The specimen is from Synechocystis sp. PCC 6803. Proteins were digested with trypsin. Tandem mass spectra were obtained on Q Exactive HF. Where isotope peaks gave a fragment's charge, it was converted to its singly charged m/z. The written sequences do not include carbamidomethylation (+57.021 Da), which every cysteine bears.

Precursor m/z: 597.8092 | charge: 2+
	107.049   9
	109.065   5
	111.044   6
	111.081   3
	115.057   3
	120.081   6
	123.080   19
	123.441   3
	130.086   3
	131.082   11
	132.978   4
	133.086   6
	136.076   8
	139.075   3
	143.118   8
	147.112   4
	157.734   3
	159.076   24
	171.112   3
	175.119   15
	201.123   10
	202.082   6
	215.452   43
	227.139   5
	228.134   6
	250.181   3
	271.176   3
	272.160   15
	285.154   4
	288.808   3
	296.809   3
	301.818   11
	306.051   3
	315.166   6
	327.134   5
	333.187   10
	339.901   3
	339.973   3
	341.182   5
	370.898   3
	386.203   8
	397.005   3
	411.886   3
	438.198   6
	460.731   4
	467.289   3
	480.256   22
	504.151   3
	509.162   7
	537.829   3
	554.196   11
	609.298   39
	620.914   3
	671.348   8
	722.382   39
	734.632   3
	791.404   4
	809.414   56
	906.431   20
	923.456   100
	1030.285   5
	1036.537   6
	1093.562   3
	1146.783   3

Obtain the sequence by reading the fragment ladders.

The precursor ion at m/z 597.8092 carries charge 2+, so its neutral mass is 1193.604 Da.

y ions in order from the C-terminus, measured from water plus a proton (19.018):
y1 175.119: +156.101 = R
y3 333.187: +158.068 = a mass that would fit A + S, or G + T
y4 480.256: +147.069 = F
y5 609.298: +129.042 = E
y6 722.382: +113.084 = L/I
y7 809.414: +87.032 = S
y8 923.456: +114.042 = N
y9 1036.537: +113.081 = L/I
y10 1093.562: +57.025 = G
Between the last y ion and the whole peptide (MH+): 101.05 = T

b ions in order from the N-terminus, measured from a proton (1.007):
b2 159.076: +158.069 = a mass that would fit A + S, or G + T
b3 272.160: +113.084 = L/I
b4 386.203: +114.043 = N

Combined: TGLNSLEF[158.068 Da]R. These steps give only the mass of each gap. L stands for leucine or isoleucine, which have the same mass.

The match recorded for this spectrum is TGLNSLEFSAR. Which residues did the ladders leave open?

The gap of 158.068 is SA, calculated 158.069.
Its calculated mass is 1193.604 Da, and the precursor gives 1193.604.

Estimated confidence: confident
Matched peaks: 120.081 F immonium; 131.082 a2; 143.118 internal GL-CO; 159.076 b2; 171.112 internal GL; 175.119 y1; 201.123 internal SL; 202.082 internal NS; 228.134 internal LN; 272.160 b3; 285.154 internal GLN; 315.166 internal LNS; 333.187 y3; 386.203 b4; 480.256 y4; 609.298 y5; 722.382 y6; 791.404 y7-H2O; 809.414 y7; 906.431 y8-NH3; 923.456 y8; 1036.537 y9; 1093.562 y10